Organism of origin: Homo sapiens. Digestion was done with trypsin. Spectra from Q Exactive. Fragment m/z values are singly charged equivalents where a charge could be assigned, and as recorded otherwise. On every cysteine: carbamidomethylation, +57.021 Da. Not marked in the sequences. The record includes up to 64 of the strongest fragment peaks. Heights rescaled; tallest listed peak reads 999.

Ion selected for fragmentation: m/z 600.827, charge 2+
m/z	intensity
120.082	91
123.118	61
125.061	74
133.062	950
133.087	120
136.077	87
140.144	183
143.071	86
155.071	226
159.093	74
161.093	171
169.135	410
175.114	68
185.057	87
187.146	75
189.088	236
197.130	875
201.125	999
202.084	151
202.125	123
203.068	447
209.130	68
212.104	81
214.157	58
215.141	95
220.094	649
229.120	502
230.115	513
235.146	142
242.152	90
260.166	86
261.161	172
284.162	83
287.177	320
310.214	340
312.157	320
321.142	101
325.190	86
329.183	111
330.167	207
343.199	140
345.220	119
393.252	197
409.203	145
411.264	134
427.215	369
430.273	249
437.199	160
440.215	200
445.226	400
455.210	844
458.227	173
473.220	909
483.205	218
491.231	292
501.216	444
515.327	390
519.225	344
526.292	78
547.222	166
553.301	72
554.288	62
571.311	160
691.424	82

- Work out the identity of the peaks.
  133.06 is y1+ | 220.09 is y2+ | 321.14 is y3+ | 229.12 is b2+ | 330.17 is b3+ | 458.23 is b4+ | 571.31 is b5+ | 202.08 is y2-H2O+ | 203.07 is y2-NH3+ | 312.16 is b3-H2O+ | 440.22 is b4-H2O+ | 553.30 is b5-H2O+ | 554.29 is b5-NH3+ | 201.13 is a2+ | 310.21 is internal LPV | 325.19 is internal LTQ-H2O | 343.20 is internal LTQ | 411.26 is internal PVIT

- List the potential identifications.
  DLTQLPVITSN, probability 99%

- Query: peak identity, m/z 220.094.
  Identity of m/z 220.094: y2+ - the last 2 residues (SN), charge 1+.